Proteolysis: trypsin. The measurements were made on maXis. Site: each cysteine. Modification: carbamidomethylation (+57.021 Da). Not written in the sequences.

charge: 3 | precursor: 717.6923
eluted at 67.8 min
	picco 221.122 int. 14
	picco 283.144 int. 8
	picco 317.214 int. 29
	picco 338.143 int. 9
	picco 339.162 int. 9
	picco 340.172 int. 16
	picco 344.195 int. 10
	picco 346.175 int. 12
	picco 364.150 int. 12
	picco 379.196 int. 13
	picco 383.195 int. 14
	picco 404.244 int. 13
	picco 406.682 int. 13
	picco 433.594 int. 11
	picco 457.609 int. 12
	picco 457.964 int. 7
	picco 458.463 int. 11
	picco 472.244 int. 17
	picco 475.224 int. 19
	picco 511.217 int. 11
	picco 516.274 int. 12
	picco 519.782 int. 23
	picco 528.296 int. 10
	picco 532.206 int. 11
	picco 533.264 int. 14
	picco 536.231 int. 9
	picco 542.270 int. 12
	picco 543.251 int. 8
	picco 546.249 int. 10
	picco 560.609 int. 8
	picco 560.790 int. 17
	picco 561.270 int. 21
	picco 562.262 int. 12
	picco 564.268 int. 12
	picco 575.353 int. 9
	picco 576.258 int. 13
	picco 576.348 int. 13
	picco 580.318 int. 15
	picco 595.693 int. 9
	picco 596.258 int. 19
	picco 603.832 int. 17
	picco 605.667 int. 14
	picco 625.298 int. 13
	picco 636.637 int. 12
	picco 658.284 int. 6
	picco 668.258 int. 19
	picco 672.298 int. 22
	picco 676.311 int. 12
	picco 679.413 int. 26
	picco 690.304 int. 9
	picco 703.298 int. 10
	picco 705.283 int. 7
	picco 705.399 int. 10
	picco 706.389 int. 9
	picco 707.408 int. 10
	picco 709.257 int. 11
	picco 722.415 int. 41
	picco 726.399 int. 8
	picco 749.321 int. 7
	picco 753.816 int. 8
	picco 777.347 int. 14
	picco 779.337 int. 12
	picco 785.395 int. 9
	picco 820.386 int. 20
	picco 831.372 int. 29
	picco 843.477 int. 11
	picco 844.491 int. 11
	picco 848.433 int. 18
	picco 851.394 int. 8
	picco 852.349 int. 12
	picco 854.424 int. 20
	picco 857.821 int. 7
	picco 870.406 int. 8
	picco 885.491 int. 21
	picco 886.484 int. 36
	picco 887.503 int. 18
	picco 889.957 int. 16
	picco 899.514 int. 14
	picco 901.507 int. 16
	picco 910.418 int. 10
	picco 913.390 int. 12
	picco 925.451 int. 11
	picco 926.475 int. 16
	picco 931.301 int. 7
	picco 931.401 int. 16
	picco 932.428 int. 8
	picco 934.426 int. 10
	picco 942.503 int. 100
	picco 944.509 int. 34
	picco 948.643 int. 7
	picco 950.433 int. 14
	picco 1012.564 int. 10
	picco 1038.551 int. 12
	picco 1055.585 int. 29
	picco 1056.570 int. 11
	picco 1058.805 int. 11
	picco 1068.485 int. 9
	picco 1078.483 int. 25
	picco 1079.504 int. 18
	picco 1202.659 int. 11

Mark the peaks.
y8 (942.50), y6 (722.42), y9 (1055.59), y3 (317.21), b10-18 (1078.48), y9-17^2 (519.78), b6-18 (672.30), y7 (885.49), b5 (561.27), b9-18 (931.40), b7 (777.35), y4 (404.24), internal FES (364.15), y9-17 (1038.55), y10 (1202.66), y9^2 (528.30), y6-17 (705.40), b3-18 (339.16), b6 (690.30), y5 (575.35), b5-18 (543.25)

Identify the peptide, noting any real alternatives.
EVQGFESATFLGYFK[Carbamyl]SGLK (prob. 90%)

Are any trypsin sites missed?
None were missed.